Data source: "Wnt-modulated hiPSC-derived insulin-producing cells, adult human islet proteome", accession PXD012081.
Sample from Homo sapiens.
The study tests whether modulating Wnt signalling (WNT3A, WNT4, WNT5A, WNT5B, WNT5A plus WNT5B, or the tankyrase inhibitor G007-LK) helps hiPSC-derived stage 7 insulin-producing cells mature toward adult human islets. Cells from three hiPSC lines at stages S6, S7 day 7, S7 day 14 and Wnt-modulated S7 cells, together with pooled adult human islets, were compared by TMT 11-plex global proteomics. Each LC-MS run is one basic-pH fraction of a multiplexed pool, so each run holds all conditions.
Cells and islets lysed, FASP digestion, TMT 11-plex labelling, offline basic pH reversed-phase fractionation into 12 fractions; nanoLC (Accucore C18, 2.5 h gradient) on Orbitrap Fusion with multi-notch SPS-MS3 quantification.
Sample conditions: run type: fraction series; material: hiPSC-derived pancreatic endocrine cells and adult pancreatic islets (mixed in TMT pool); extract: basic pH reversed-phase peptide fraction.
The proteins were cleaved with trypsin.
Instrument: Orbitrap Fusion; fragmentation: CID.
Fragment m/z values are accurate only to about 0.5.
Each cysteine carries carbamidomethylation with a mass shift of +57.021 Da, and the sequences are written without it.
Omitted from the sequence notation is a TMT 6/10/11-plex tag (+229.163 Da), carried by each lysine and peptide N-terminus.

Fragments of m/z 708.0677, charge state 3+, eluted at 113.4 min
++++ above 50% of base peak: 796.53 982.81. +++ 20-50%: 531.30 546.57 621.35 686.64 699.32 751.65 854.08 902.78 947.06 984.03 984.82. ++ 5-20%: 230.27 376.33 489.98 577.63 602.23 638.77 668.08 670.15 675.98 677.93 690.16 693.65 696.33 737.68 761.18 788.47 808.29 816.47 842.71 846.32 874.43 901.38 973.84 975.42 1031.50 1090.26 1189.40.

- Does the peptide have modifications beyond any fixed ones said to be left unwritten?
  No, none to report.

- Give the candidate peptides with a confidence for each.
  WDAWNELKGTSK
Estimated confidence: 99%

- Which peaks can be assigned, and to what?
  y1 376.33
y5++ 489.98
b2 531.30
y6++ 546.57
b3 602.23
y4 621.35
y8++ 668.08
b8++ 751.65
y9++ 761.18
b4 788.47
y10++ 796.53
y11++ 854.08
b6 1031.50

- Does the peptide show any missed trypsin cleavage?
  n = 1; after K8.

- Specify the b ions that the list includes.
  b2, b3, b4, b6 and b8.

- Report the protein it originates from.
  Acyl-CoA-binding protein (DBI, P07108), residues 56 to 67.